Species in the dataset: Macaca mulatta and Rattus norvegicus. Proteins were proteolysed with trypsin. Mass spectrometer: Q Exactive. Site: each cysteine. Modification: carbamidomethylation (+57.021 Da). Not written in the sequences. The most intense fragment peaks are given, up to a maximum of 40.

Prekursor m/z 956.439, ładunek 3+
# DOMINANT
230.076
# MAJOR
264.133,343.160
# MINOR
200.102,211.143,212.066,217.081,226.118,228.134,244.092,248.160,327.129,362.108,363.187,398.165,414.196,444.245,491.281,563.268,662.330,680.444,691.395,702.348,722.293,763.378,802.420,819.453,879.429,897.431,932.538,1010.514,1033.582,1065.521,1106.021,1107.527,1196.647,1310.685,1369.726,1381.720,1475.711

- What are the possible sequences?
  DNLAQQS[Phospho]FNMEQANYTIQSLKDTK
Posterior probability: 99%

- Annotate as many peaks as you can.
  y2	248.160
y3	363.187
y4	491.281
y6	691.395
y7	819.453
y8	932.538
y9	1033.582
y10	1196.647
y11	1310.685
y12	1381.720
b2	230.076
b3	343.160
b4	414.196
y7-17	802.420
b2-18	212.066
AQ internal	200.102
DT internal	217.081
NL internal	228.134
SLKD internal	444.245

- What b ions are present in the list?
  b2, b3 and b4.

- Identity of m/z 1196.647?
  Ion y10 is the peak at m/z 1196.647: the last 10 residues (YTIQSLKDTK), charge 1+.